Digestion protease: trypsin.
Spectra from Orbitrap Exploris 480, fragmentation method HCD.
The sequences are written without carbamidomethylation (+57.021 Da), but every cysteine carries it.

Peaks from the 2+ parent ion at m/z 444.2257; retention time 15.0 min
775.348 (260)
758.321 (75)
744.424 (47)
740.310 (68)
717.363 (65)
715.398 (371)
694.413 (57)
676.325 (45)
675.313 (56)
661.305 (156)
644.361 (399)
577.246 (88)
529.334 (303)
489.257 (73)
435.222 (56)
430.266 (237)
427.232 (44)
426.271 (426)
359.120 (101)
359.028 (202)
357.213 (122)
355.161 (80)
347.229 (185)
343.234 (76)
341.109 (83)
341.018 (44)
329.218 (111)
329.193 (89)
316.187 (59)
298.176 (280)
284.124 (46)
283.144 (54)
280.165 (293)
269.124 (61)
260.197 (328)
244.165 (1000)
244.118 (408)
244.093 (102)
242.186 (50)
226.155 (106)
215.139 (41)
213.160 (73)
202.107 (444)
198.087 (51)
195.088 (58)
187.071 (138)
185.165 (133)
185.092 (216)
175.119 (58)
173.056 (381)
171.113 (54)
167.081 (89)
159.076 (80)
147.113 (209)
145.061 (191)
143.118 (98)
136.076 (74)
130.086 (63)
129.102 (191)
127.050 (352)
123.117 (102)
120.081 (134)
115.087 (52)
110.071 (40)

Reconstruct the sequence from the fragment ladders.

Given a precursor m/z of 444.2257 and a charge of 2+, the neutral mass equals 886.437 Da.

y fragments, read from the C-terminus, starting with one water and one proton (19.018):
y1 147.113: +128.095 = K
y2 244.165: +97.052 = P
y3 343.234: +99.069 = V
y4 430.266: +87.032 = S
y5 529.334: +99.068 = V
y6 644.361: +115.027 = D
y7 715.398: +71.037 = A
The gap from the last y ion to the whole peptide (MH+) is 172.05, which corresponds to a gap (could be D + G, in either order)

b ions in order from the N-terminus, measured from a proton (1.007):
b2 173.056: +172.049 = a gap (could be D + G, in either order)
b3 244.093: +71.037 = A
b4 359.120: +115.027 = D

These steps get as far as [gap 172.049]ADVSVPK, leaving the gaps open.

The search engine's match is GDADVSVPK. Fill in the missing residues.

Gap 172.049 -> GD (172.048)
Calculated mass 886.440 Da; observed 886.437 Da.

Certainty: 0.99
Fragment annotation: y1-H2O+ at 129.102, y1-NH3+ at 130.086, a2+ at 145.061, y1+ at 147.113, b2+ at 173.056, y2-H2O+ at 226.155, b3+ at 244.093, y2+ at 244.165, b4-H2O+ at 341.109, y3+ at 343.234, b4+ at 359.120, y4+ at 430.266, parent-H2O++ at 435.222, y5+ at 529.334, y6+ at 644.361, y7+ at 715.398